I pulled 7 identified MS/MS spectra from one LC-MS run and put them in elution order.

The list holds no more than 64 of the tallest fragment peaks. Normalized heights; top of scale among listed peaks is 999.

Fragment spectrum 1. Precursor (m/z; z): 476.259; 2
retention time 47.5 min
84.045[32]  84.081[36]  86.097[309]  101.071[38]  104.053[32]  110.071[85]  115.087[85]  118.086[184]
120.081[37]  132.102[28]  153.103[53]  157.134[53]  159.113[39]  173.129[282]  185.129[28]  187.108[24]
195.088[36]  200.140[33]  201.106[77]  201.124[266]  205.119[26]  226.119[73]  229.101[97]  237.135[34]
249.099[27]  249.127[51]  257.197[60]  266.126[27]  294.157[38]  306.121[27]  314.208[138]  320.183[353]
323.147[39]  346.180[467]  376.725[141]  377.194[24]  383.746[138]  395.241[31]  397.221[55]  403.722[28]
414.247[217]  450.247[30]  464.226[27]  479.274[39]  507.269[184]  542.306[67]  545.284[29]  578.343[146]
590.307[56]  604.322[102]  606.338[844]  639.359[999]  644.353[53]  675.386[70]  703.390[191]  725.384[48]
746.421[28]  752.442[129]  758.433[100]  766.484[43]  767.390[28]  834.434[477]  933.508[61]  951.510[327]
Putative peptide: AIQHGVPMV
Probability: 99%
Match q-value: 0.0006
Fragment matches:
84.045[32] [Imm-Q-NH3]  84.081[36] [n/a]  86.097[309] [Imm-L/I]  101.071[38] [Imm-Q]  104.053[32] [Imm-M]  110.071[85] [Imm-H]  115.087[85] [n/a]  118.086[184] [y1]
120.081[37] [n/a]  132.102[28] [n/a]  153.103[53] [n/a]  157.134[53] [a2]  159.113[39] [n/a]  173.129[282] [n/a]  185.129[28] [b2]  187.108[24] [n/a]
195.088[36] [n/a]  200.140[33] [n/a]  201.106[77] [n/a]  201.124[266] [n/a]  205.119[26] [n/a]  226.119[73] [n/a]  229.101[97] [n/a]  237.135[34] [n/a]
249.099[27] [n/a]  249.127[51] [y2]  257.197[60] [n/a]  266.126[27] [n/a]  294.157[38] [internal HGV]  306.121[27] [n/a]  314.208[138] [n/a]  320.183[353] [n/a]
323.147[39] [internal QHG]  346.180[467] [y3]  376.725[141] [n/a]  377.194[24] [n/a]  383.746[138] [n/a]  395.241[31] [n/a]  397.221[55] [n/a]  403.722[28] [n/a]
414.247[217] [n/a]  450.247[30] [b4]  464.226[27] [n/a]  479.274[39] [a5]  507.269[184] [b5]  542.306[67] [n/a]  545.284[29] [n/a]  578.343[146] [a6]
590.307[56] [n/a]  604.322[102] [n/a]  606.338[844] [b6]  639.359[999] [n/a]  644.353[53] [n/a]  675.386[70] [n/a]  703.390[191] [b7]  725.384[48] [n/a]
746.421[28] [n/a]  752.442[129] [n/a]  758.433[100] [n/a]  766.484[43] [n/a]  767.390[28] [y7]  834.434[477] [b8]  933.508[61] [n/a]  951.510[327] [parent]
Apparently also in the isolation window: SLLPQPRAA, charge 2, m/z 476.78; its peaks: b2 = 201.124, b3 = 314.208, y4 = 414.247, y5 = 542.306, y6 = 639.359, y7 = 752.442

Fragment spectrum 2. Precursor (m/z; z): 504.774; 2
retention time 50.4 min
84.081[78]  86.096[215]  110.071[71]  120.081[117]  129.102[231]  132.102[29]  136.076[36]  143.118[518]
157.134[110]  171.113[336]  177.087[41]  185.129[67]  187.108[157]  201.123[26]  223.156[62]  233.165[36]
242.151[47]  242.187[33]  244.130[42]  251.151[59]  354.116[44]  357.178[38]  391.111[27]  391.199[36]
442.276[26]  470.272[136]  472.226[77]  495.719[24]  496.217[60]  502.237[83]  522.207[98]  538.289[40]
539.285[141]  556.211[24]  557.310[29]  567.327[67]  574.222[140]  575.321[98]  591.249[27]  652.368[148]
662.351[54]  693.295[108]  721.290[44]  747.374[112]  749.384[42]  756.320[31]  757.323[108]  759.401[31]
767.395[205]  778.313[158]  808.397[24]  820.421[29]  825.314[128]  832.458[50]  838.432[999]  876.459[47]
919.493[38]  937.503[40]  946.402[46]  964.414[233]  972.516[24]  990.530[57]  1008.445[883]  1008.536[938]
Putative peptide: AVADIKFSSA
Probability: 99%
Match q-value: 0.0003
Fragment matches:
84.081[78] [Imm-K-NH3]  86.096[215] [Imm-L/I]  110.071[71] [n/a]  120.081[117] [Imm-F]  129.102[231] [n/a]  132.102[29] [n/a]  136.076[36] [n/a]  143.118[518] [a2]
157.134[110] [n/a]  171.113[336] [b2]  177.087[41] [y2]  185.129[67] [n/a]  187.108[157] [n/a]  201.123[26] [n/a]  223.156[62] [n/a]  233.165[36] [n/a]
242.151[47] [b3]  242.187[33] [n/a]  244.130[42] [n/a]  251.151[59] [n/a]  354.116[44] [n/a]  357.178[38] [b4]  391.111[27] [n/a]  391.199[36] [n/a]
442.276[26] [n/a]  470.272[136] [n/a]  472.226[77] [n/a]  495.719[24] [n/a]  496.217[60] [n/a]  502.237[83] [n/a]  522.207[98] [n/a]  538.289[40] [n/a]
539.285[141] [y5]  556.211[24] [n/a]  557.310[29] [n/a]  567.327[67] [n/a]  574.222[140] [n/a]  575.321[98] [n/a]  591.249[27] [n/a]  652.368[148] [y6]
662.351[54] [n/a]  693.295[108] [n/a]  721.290[44] [n/a]  747.374[112] [n/a]  749.384[42] [y7-H2O]  756.320[31] [n/a]  757.323[108] [n/a]  759.401[31] [n/a]
767.395[205] [y7]  778.313[158] [n/a]  808.397[24] [n/a]  820.421[29] [y8-H2O]  825.314[128] [n/a]  832.458[50] [b8]  838.432[999] [y8]  876.459[47] [n/a]
919.493[38] [b9]  937.503[40] [y9]  946.402[46] [n/a]  964.414[233] [n/a]  972.516[24] [n/a]  990.530[57] [n/a]  1008.445[883] [n/a]  1008.536[938] [parent]
Apparently also in the isolation window: RLAEPPPDL, charge 2, m/z 504.28; its peaks: y1 = 132.102, b4 = 470.272, y5 = 538.289, b5 = 567.327, b8 = 876.459

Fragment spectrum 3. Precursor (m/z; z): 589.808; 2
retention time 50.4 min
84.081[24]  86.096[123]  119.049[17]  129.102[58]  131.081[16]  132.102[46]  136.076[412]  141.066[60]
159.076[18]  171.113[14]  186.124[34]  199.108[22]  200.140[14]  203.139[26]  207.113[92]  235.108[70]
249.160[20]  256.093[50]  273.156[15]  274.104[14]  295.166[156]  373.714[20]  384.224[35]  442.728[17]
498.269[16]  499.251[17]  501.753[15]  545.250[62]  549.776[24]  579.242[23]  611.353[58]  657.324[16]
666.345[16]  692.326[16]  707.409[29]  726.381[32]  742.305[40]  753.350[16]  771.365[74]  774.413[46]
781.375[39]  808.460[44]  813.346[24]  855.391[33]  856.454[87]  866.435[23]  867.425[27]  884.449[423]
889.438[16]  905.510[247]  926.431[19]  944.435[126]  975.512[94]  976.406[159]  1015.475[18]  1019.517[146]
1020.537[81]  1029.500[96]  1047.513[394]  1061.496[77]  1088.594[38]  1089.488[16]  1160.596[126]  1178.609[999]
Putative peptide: GTDPTGKNIYL
Probability: 99%
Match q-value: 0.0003
Fragment matches:
84.081[24] [Imm-K-NH3]  86.096[123] [Imm-L/I]  119.049[17] [n/a]  129.102[58] [n/a]  131.081[16] [a2]  132.102[46] [y1]  136.076[412] [Imm-Y]  141.066[60] [b2-H2O]
159.076[18] [b2]  171.113[14] [internal PT-CO]  186.124[34] [internal GK]  199.108[22] [internal PT]  200.140[14] [n/a]  203.139[26] [n/a]  207.113[92] [n/a]  235.108[70] [n/a]
249.160[20] [n/a]  256.093[50] [b3-H2O]  273.156[15] [n/a]  274.104[14] [b3]  295.166[156] [y2]  373.714[20] [n/a]  384.224[35] [internal PTGK]  442.728[17] [b9^2+]
498.269[16] [internal PTGKN]  499.251[17] [n/a]  501.753[15] [n/a]  545.250[62] [n/a]  549.776[24] [n/a]  579.242[23] [n/a]  611.353[58] [internal PTGKNI]  657.324[16] [b7]
666.345[16] [n/a]  692.326[16] [n/a]  707.409[29] [y6]  726.381[32] [n/a]  742.305[40] [n/a]  753.350[16] [b8-H2O]  771.365[74] [b8]  774.413[46] [n/a]
781.375[39] [n/a]  808.460[44] [y7]  813.346[24] [n/a]  855.391[33] [n/a]  856.454[87] [a9]  866.435[23] [b9-H2O]  867.425[27] [b9-NH3]  884.449[423] [b9]
889.438[16] [n/a]  905.510[247] [y8]  926.431[19] [n/a]  944.435[126] [n/a]  975.512[94] [n/a]  976.406[159] [n/a]  1015.475[18] [n/a]  1019.517[146] [a10]
1020.537[81] [y9]  1029.500[96] [b10-H2O]  1047.513[394] [b10]  1061.496[77] [n/a]  1088.594[38] [n/a]  1089.488[16] [n/a]  1160.596[126] [n/a]  1178.609[999] [parent]
Apparently also in the isolation window: YAYDGKDYIA, charge 2, m/z 589.77; its peaks: y2 = 203.139, b2 = 235.108, y6 = 666.345, y7 = 781.375, b7 = 813.346, y8 = 944.435, b8 = 976.406, y9 = 1015.475, b9 = 1089.488

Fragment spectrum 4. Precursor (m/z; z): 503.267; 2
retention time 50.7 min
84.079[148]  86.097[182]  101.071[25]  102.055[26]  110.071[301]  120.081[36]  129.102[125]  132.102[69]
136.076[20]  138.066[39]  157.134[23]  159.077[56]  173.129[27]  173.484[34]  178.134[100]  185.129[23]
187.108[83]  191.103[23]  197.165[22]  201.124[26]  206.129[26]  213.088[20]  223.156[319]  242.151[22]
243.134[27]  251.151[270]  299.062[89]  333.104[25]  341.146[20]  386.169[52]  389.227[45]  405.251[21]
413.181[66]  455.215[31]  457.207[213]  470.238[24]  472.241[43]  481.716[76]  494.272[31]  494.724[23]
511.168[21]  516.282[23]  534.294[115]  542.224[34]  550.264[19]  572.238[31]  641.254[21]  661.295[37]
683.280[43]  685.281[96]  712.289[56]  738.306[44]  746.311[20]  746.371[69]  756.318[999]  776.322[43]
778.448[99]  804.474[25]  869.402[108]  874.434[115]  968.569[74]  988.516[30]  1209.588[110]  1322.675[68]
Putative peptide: KLYEPDQL
Probability: 90%
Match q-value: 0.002
Fragment matches:
84.079[148] [n/a]  86.097[182] [Imm-L/I]  101.071[25] [Imm-Q]  102.055[26] [Imm-E]  110.071[301] [n/a]  120.081[36] [n/a]  129.102[125] [n/a]  132.102[69] [y1]
136.076[20] [Imm-Y]  138.066[39] [n/a]  157.134[23] [n/a]  159.077[56] [n/a]  173.129[27] [n/a]  173.484[34] [n/a]  178.134[100] [n/a]  185.129[23] [n/a]
187.108[83] [n/a]  191.103[23] [n/a]  197.165[22] [n/a]  201.124[26] [n/a]  206.129[26] [n/a]  213.088[20] [n/a]  223.156[319] [n/a]  242.151[22] [y2-H2O]
243.134[27] [y2-NH3]  251.151[270] [n/a]  299.062[89] [n/a]  333.104[25] [n/a]  341.146[20] [n/a]  386.169[52] [n/a]  389.227[45] [n/a]  405.251[21] [b3]
413.181[66] [n/a]  455.215[31] [y4-NH3]  457.207[213] [n/a]  470.238[24] [n/a]  472.241[43] [y4]  481.716[76] [n/a]  494.272[31] [n/a]  494.724[23] [n/a]
511.168[21] [n/a]  516.282[23] [b4-H2O]  534.294[115] [b4]  542.224[34] [n/a]  550.264[19] [n/a]  572.238[31] [n/a]  641.254[21] [n/a]  661.295[37] [n/a]
683.280[43] [n/a]  685.281[96] [n/a]  712.289[56] [n/a]  738.306[44] [n/a]  746.311[20] [n/a]  746.371[69] [b6]  756.318[999] [n/a]  776.322[43] [n/a]
778.448[99] [n/a]  804.474[25] [n/a]  869.402[108] [n/a]  874.434[115] [b7]  968.569[74] [n/a]  988.516[30] [n/a]  1209.588[110] [n/a]  1322.675[68] [n/a]

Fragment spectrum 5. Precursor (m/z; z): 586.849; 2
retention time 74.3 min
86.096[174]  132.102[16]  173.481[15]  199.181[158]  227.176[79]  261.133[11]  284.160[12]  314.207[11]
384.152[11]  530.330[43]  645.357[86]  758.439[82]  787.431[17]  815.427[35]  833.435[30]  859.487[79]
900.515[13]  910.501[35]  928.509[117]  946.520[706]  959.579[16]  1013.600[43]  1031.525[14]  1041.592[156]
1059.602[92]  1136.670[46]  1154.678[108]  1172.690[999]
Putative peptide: ILSTIDRELL
Probability: 99%
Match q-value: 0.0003
Fragment matches:
86.096[174] [Imm-L/I]  132.102[16] [y1]  173.481[15] [n/a]  199.181[158] [a2]  227.176[79] [b2]  261.133[11] [n/a]  284.160[12] [n/a]  314.207[11] [b3]
384.152[11] [n/a]  530.330[43] [y4]  645.357[86] [y5]  758.439[82] [y6]  787.431[17] [n/a]  815.427[35] [n/a]  833.435[30] [n/a]  859.487[79] [y7]
900.515[13] [a8]  910.501[35] [b8-H2O]  928.509[117] [b8]  946.520[706] [y8]  959.579[16] [n/a]  1013.600[43] [a9]  1031.525[14] [n/a]  1041.592[156] [b9]
1059.602[92] [y9]  1136.670[46] [n/a]  1154.678[108] [n/a]  1172.690[999] [parent]

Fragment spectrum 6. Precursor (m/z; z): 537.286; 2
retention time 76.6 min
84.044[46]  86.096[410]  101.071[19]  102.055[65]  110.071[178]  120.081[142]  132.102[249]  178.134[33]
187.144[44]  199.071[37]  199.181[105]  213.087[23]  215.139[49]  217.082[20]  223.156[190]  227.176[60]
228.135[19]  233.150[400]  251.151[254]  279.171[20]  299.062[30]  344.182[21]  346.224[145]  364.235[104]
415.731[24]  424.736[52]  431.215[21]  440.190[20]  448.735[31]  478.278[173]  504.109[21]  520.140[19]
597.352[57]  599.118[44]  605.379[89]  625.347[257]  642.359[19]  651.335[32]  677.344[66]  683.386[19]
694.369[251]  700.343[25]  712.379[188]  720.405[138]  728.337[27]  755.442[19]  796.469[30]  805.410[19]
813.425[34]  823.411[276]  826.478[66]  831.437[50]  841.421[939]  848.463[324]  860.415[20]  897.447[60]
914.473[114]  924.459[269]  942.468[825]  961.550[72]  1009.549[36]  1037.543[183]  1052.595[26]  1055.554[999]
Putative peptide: HLINFSETL
Probability: 99%
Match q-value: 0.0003
Fragment matches:
84.044[46] [Imm-E-H2O]  86.096[410] [Imm-L/I]  101.071[19] [n/a]  102.055[65] [Imm-E]  110.071[178] [Imm-H]  120.081[142] [Imm-F]  132.102[249] [y1]  178.134[33] [n/a]
187.144[44] [n/a]  199.071[37] [internal SE-H2O]  199.181[105] [n/a]  213.087[23] [n/a]  215.139[49] [y2-H2O]  217.082[20] [internal SE]  223.156[190] [a2]  227.176[60] [n/a]
228.135[19] [internal IN]  233.150[400] [y2]  251.151[254] [b2]  279.171[20] [n/a]  299.062[30] [n/a]  344.182[21] [y3-H2O]  346.224[145] [b3-H2O]  364.235[104] [b3]
415.731[24] [n/a]  424.736[52] [n/a]  431.215[21] [y4-H2O]  440.190[20] [n/a]  448.735[31] [n/a]  478.278[173] [b4]  504.109[21] [n/a]  520.140[19] [n/a]
597.352[57] [a5]  599.118[44] [n/a]  605.379[89] [n/a]  625.347[257] [b5]  642.359[19] [n/a]  651.335[32] [n/a]  677.344[66] [n/a]  683.386[19] [n/a]
694.369[251] [b6-H2O]  700.343[25] [n/a]  712.379[188] [b6]  720.405[138] [n/a]  728.337[27] [n/a]  755.442[19] [n/a]  796.469[30] [n/a]  805.410[19] [y7-H2O]
813.425[34] [a7]  823.411[276] [n/a]  826.478[66] [n/a]  831.437[50] [n/a]  841.421[939] [b7]  848.463[324] [n/a]  860.415[20] [n/a]  897.447[60] [n/a]
914.473[114] [a8]  924.459[269] [b8-H2O]  942.468[825] [b8]  961.550[72] [n/a]  1009.549[36] [n/a]  1037.543[183] [n/a]  1052.595[26] [n/a]  1055.554[999] [n/a]
Apparently also in the isolation window: ILQDGRIFI, charge 2, m/z 537.82; its peaks: b2 = 227.176, y2 = 279.171, y5 = 605.379, b6 = 683.386, y6 = 720.405, b7 = 796.469, y7 = 848.463, y8 = 961.550

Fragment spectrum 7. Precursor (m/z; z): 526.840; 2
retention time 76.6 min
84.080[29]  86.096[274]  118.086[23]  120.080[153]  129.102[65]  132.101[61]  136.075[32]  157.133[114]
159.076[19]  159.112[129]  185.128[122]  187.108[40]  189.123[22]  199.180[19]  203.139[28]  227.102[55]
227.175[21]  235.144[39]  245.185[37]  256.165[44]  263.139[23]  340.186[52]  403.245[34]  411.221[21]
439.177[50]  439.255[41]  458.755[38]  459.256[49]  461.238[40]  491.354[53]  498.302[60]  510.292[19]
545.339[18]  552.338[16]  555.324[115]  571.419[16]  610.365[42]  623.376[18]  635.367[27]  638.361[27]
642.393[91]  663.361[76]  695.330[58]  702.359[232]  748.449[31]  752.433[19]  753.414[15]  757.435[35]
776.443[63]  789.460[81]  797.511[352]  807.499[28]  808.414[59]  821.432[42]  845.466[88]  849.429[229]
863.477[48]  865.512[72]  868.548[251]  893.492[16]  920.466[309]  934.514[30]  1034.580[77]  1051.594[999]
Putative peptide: ALAPEIVIKV
Probability: 99%
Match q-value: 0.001
Fragment matches:
84.080[29] [Imm-K-NH3]  86.096[274] [Imm-L/I]  118.086[23] [y1]  120.080[153] [n/a]  129.102[65] [n/a]  132.101[61] [n/a]  136.075[32] [n/a]  157.133[114] [a2]
159.076[19] [n/a]  159.112[129] [n/a]  185.128[122] [b2]  187.108[40] [n/a]  189.123[22] [n/a]  199.180[19] [n/a]  203.139[28] [n/a]  227.102[55] [n/a]
227.175[21] [n/a]  235.144[39] [n/a]  245.185[37] [n/a]  256.165[44] [b3]  263.139[23] [n/a]  340.186[52] [internal PEI]  403.245[34] [n/a]  411.221[21] [internal LAPE]
439.177[50] [n/a]  439.255[41] [internal PEIV]  458.755[38] [n/a]  459.256[49] [n/a]  461.238[40] [n/a]  491.354[53] [n/a]  498.302[60] [n/a]  510.292[19] [n/a]
545.339[18] [n/a]  552.338[16] [internal PEIVI]  555.324[115] [n/a]  571.419[16] [y5]  610.365[42] [n/a]  623.376[18] [n/a]  635.367[27] [n/a]  638.361[27] [n/a]
642.393[91] [n/a]  663.361[76] [n/a]  695.330[58] [n/a]  702.359[232] [n/a]  748.449[31] [n/a]  752.433[19] [n/a]  753.414[15] [n/a]  757.435[35] [n/a]
776.443[63] [n/a]  789.460[81] [n/a]  797.511[352] [y7]  807.499[28] [b8]  808.414[59] [n/a]  821.432[42] [n/a]  845.466[88] [n/a]  849.429[229] [n/a]
863.477[48] [n/a]  865.512[72] [n/a]  868.548[251] [y8]  893.492[16] [n/a]  920.466[309] [n/a]  934.514[30] [n/a]  1034.580[77] [n/a]  1051.594[999] [n/a]
Apparently also in the isolation window: RILDGM[Oxidation]FAI, charge 2, m/z 526.29; its peaks: y1 = 132.101, y2 = 203.139, b4 = 498.302, b5 = 555.324, b6 = 702.359, b7 = 849.429, b8 = 920.466

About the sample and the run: Sample species: Homo sapiens. The sample: run type: fraction series; strain: SK-N-MC expressing HLA-A*02:01; material: cells; health: Ewing sarcoma; treatment: untreated; extract: HLA class I peptides (bb7.2 immunoprecipitation); fraction: 7. No protease digestion was performed before the peptides were measured. Acquired on Orbitrap Fusion.